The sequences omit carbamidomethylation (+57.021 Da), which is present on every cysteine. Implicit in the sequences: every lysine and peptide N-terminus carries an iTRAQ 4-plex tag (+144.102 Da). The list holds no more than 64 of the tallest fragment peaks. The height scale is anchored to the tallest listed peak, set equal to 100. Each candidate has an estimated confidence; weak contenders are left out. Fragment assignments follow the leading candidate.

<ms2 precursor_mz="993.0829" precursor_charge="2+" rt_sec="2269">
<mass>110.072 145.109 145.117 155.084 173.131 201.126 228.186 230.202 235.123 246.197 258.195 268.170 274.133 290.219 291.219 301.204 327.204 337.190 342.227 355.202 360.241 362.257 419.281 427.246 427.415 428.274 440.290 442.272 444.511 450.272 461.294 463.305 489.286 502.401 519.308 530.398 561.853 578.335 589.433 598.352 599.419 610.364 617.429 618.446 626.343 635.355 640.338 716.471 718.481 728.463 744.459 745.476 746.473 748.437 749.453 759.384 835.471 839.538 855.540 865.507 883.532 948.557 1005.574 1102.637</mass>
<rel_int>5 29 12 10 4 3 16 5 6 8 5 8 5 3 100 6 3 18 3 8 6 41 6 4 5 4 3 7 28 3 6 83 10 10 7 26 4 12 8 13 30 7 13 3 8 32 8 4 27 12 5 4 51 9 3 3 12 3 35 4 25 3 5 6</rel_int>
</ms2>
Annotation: 291.219 -> y1, 362.257 -> y2, 463.305 -> y3, 578.335 -> y4, 635.355 -> y5, 748.437 -> y6, 835.471 -> y7, 948.557 -> y8, 1005.574 -> y9, 1102.637 -> y10, 258.195 -> b1, 530.398 -> b2, 617.429 -> b3, 746.473 -> b4, 883.532 -> b5, 519.308 -> b7++, 599.419 -> b3-H2O, 728.463 -> b4-H2O, 610.364 -> b9-H2O++, 230.202 -> a1, 502.401 -> a2, 589.433 -> a3, 718.481 -> a4, 855.540 -> a5, 155.084 -> int PG, 173.131 -> int LS-CO, 201.126 -> int LS, 235.123 -> int HP, 268.170 -> int PGL, 342.227 -> int KS-H2O, 355.202 -> int PGLS, 360.241 -> int KS, 489.286 -> int KSE, 626.343 -> int KSEH, 110.072 -> imm. H, 145.109 -> tag ion
Rank 1: IKSEHPGLSIGDTAK (confidence 99%)
PTMs: only the fixed ones
Calculated mass: 1984.1319 Da
Precursor mass error: +9.8 ppm
Matched intensity: 78%
Bonds covered: 14 of 14
Organism: Homo sapiens
Neutral mass: 1984.151 Da
Order not shown by the fragments: none

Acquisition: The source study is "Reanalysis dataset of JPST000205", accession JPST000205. The sample originates from Homo sapiens. The proteins had been digested by trypsin. MS instrument: LTQ Orbitrap Velos.